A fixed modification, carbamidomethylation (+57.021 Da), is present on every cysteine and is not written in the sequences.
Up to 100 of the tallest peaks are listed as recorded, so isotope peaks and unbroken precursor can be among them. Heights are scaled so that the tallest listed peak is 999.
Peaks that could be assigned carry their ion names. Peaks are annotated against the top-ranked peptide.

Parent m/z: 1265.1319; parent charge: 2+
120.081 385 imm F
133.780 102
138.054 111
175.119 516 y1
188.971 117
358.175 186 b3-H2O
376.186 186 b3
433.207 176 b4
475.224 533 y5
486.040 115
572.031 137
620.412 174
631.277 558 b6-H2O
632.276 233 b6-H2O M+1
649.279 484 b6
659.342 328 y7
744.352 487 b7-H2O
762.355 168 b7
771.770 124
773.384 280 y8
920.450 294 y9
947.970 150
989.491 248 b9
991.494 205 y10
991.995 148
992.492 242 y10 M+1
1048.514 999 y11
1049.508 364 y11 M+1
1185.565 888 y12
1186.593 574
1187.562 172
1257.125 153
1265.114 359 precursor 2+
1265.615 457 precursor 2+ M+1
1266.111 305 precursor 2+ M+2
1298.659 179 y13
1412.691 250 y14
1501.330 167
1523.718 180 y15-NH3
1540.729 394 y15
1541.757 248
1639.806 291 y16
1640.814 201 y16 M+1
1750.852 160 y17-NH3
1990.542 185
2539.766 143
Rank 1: [Formyl]-LSFGDTLQVQNIHGAFNALGGADR
Posterior probability: 90%
Chemical formula: C110H169N33O36
Matched intensity: 79%
Protein match: Endoplasmic reticulum-Golgi intermediate compartment protein 1 (ERGIC1, Q969X5)
Residues: 153-176
Species: Homo sapiens
Precursor neutral mass: 2528.249 Da
Stretches of unproven order: L1-F3, D5-T6, A18-L19, G20-D23

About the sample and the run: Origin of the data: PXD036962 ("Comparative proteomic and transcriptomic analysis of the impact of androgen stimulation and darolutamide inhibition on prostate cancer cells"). Source species: Homo sapiens. Enzymatic digestion was performed using trypsin. For these measurements the instrument was Q Exactive Plus and fragmentation was done by HCD.